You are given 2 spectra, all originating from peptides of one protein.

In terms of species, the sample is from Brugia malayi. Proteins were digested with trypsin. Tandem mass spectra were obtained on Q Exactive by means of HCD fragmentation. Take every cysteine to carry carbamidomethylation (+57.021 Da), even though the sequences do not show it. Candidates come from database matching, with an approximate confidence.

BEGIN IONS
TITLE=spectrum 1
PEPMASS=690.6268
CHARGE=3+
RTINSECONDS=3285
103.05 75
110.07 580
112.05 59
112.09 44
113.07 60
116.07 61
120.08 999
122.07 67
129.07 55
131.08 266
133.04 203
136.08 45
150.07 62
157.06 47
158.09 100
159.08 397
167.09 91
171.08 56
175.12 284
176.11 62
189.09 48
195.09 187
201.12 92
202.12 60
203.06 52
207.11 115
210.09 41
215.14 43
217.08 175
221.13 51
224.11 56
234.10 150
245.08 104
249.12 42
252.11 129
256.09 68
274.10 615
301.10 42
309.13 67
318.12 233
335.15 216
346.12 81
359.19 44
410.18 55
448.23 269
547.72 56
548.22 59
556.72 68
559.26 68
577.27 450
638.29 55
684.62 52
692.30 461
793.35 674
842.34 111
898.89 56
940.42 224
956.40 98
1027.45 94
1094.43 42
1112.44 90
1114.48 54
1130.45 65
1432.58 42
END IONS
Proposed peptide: TGDLGGHGTCSSFTDEICR
Estimated confidence: 99%
Fragment assignments: Imm-F = 120.08; y6 = 793.35; b3 = 274.10; Imm-H = 110.07; y5 = 692.30; y4 = 577.27; b2 = 159.08; y1 = 175.12; y3 = 448.23; a2 = 131.08; y2-NH3 = 318.12; y7 = 940.42; y2 = 335.15; Imm-C(cam) = 133.04; int GH = 195.09; int TD = 217.08; int GGH = 252.11; y15++ = 842.34; int DE = 245.08; y1-NH3 = 158.09; y8 = 1027.45; int GH-CO = 167.09; b12-H2O = 1112.44; int TDE = 346.12; b12-H2O++ = 556.72; b3-H2O = 256.09; y4-H2O = 559.26; int GGHG = 309.13; b12 = 1130.45; y16++ = 898.89; b7 = 638.29; y9 = 1114.48; precursor-H2O+++ = 684.62; int FT-CO = 221.13; int TD-CO = 189.09; Imm-R-NH3 = 112.09; int FT = 249.12; y12 = 1432.58

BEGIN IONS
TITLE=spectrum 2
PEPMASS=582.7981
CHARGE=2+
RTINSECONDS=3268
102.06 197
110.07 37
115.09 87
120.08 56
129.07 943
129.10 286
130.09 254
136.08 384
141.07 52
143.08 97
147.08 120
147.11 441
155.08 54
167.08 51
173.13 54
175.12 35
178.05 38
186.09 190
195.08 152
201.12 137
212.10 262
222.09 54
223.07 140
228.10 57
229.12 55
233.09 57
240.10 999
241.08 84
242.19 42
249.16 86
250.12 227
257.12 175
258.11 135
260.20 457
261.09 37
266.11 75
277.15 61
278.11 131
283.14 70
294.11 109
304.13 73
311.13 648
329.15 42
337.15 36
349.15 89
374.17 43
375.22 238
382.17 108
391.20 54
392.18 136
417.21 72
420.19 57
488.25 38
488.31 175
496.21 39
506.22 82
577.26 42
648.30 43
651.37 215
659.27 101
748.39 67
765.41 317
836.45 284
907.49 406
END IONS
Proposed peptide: EQAANYLDIK
Estimated confidence: 99%
Fragment assignments: b2-H2O = 240.10; b3-H2O = 311.13; y2 = 260.20; y1 = 147.11; y8 = 907.49; Imm-Y = 136.08; y6 = 765.41; y1-H2O = 129.10; y7 = 836.45; y1-NH3 = 130.09; y3 = 375.22; int NY-CO = 250.12; y5 = 651.37; a1 = 102.06; int AN = 186.09; int AAN = 257.12; y4 = 488.31; int LD-CO = 201.12; int YLD = 392.18; b2 = 258.11; int NY = 278.11; b4-H2O = 382.17; b6-H2O = 659.27; int AA = 143.08; int ANY = 349.15; int AA-CO = 115.09; int YL-CO = 249.16; b2-NH3 = 241.08; int NYLD = 506.22; y6-NH3 = 748.39; int YL = 277.15; int AANY = 420.19; int LD = 229.12; int NYL = 391.20; b3 = 329.15; y2-H2O = 242.19; b5-H2O = 496.21

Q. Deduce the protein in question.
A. Isocitrate dehydrogenase [NAD] subunit, mitochondrial (bma-idha-1, A0A0K0IYX3).

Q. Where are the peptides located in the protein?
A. EQAANYLDIK (211-220), TGDLGGHGTCSSFTDEICR (335-353).

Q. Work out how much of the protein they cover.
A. Together they cover 29 out of 359 residues (8%).